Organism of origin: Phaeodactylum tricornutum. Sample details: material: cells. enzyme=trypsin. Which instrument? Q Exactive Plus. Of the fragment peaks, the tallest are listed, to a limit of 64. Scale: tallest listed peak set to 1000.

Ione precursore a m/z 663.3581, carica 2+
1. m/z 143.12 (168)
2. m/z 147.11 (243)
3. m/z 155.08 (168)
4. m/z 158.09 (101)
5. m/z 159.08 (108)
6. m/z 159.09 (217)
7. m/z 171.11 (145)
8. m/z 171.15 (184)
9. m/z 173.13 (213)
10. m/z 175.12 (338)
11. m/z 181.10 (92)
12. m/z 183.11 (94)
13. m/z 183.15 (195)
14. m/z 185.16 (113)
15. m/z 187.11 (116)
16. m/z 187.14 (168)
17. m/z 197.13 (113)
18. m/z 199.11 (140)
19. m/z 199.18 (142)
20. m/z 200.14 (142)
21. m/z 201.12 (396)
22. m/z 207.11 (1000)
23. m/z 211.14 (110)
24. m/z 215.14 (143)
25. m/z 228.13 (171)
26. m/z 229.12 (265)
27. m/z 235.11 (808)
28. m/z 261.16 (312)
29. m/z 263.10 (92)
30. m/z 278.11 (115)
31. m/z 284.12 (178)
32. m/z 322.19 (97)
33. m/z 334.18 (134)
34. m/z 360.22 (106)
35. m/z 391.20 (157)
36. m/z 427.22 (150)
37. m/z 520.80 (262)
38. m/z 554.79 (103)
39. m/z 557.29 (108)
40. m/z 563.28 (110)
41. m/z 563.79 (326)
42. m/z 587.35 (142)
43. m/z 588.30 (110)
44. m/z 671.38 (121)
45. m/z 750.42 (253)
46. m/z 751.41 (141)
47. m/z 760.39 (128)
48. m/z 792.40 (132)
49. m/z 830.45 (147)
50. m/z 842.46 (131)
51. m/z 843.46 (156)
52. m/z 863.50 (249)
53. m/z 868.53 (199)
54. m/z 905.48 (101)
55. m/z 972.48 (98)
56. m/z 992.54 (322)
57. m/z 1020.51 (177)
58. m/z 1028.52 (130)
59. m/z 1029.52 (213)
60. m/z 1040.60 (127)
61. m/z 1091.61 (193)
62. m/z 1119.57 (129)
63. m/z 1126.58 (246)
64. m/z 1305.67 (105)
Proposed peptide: SFVELYNLVNK (prob. 99%)
Modifications: none
Chemical formula: C62H96N14O18
Theoretical neutral mass: 1324.7027 Da
Cleavages seen: 8 of 10
Protein match: E3 ubiquitin-protein ligase (PTTT1_LOCUS40021, A0A8J9TA71)
Residues: 516-526
Organism: Phaeodactylum tricornutum
Order not fixed by the main ion series: S1-F2, N7-L8
Fragment matches:
147.11	y1
207.11	a2
235.11	b2
261.16	y2
334.18	b3
360.22	y3
391.20	internal-LYN
587.35	y5
750.42	y6
863.50	y7
992.54	y8
1091.61	y9